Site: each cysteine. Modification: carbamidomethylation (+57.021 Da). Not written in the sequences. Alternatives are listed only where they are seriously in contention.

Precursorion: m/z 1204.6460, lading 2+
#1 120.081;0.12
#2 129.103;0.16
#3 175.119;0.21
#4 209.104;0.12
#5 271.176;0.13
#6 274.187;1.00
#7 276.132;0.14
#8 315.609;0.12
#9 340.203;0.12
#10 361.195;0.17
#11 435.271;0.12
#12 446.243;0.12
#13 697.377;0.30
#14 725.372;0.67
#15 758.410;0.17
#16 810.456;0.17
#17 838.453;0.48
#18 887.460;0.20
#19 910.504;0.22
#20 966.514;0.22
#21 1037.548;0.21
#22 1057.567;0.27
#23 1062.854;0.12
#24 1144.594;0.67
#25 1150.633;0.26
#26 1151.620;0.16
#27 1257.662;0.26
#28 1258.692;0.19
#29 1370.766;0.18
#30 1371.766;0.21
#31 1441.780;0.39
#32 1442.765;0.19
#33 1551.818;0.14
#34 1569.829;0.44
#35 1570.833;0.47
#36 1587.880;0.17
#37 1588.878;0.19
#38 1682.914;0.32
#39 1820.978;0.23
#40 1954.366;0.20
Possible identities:
- FGAQLAHIQALISGIEAQLGDVR via the M+1 peak | 85%
Molecular formula: C107H175N31O32 | Monoisotopic mass: 2406.3019 Da | Bonds covered: 14 of 22 | Protein match: Keratin, type I cytoskeletal 19 (KRT19, P08727) | Residues: 331-353 | Taxon: Homo sapiens
Interpreted peaks: y1 +R at 175.119, y2 +V at 274.187, y4 +GD at 446.243, y7 +AQL at 758.410, y8 +E at 887.460, y10 +GI at 1057.567, y11 +S at 1144.594, y12 +I at 1257.662, y13 +L at 1370.766, y14 +A at 1441.780, y15 +Q at 1569.829, y16 +I at 1682.914, y17(2+) +H at 910.504, b3 +FGA at 276.132, b7 at 725.372, b8 +I at 838.453, b9 +Q at 966.514, b10 +A at 1037.548, b11 +L at 1150.633, y15-18 at 1551.818, a7 at 697.377, a8 at 810.456, AH internal at 209.104, LAHI internal at 435.271, F immonium at 120.081, y13 iso1 at 1371.766, y15 iso1 at 1570.833

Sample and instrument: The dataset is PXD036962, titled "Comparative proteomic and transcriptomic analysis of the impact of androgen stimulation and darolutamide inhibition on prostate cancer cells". Species: Homo sapiens. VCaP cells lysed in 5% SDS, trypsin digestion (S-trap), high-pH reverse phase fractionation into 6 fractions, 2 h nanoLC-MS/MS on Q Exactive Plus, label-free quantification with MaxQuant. Recorded for this sample: strain: VCaP; material: prostate cancer cell line. The protein sample was treated with trypsin for digestion. Fragmentation was carried out by HCD, with Q Exactive Plus as the instrument.